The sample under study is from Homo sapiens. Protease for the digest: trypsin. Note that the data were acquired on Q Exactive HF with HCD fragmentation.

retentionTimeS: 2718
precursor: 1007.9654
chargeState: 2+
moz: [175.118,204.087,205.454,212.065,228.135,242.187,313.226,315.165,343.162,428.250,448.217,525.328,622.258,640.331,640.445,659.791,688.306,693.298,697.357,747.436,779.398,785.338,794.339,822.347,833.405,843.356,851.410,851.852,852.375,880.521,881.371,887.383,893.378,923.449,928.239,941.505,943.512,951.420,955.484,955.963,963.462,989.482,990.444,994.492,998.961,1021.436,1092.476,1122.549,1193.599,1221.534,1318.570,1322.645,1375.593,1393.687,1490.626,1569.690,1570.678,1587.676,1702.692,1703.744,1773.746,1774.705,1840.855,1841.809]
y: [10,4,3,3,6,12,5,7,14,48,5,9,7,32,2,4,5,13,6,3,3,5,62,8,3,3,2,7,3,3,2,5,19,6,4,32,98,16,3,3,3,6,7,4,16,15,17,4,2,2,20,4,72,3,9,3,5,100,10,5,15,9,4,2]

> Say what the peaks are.
y(1) = 175.12, b(2) = 242.19, b(3) = 313.23, internal-KAD = 315.17, b(4) = 428.25, y(4) = 448.22, y(5) = 622.26, b(6) = 640.33, y(12)++ = 659.79, y(13)++ = 688.31, y(6) = 693.30, b(7) = 697.36, y(15)-H2O++ = 785.34, y(15)++ = 794.34, y(7) = 822.35, y(16)++ = 851.85, y(17)++ = 887.38, y(8) = 893.38, b(9) = 923.45, y(18)++ = 951.42, b(10) = 994.49, parent-H2O++ = 998.96, y(9) = 1021.44, y(10) = 1092.48, b(11) = 1122.55, b(12) = 1193.60, y(11) = 1221.53, y(12) = 1318.57, b(13) = 1322.65, y(13) = 1375.59, b(14) = 1393.69, y(14) = 1490.63, y(15)-H2O = 1569.69, y(15) = 1587.68, y(16) = 1702.69, y(17) = 1773.75

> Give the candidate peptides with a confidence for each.
IKADPDGPEAQAEAC(+71.04)SGER (confidence 0.90)

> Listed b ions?
b2, b3, b4, b6, b7, b9, b10, b11, b12, b13 and b14.

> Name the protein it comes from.
H/ACA ribonucleoprotein complex subunit 2 (NHP2, Q9NX24), residues 4 to 22.

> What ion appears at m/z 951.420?
Ion: y(18)++. m/z: 951.420. Corresponds to the last 18 residues (KADPDGPEAQAEACSGER), charge 2+.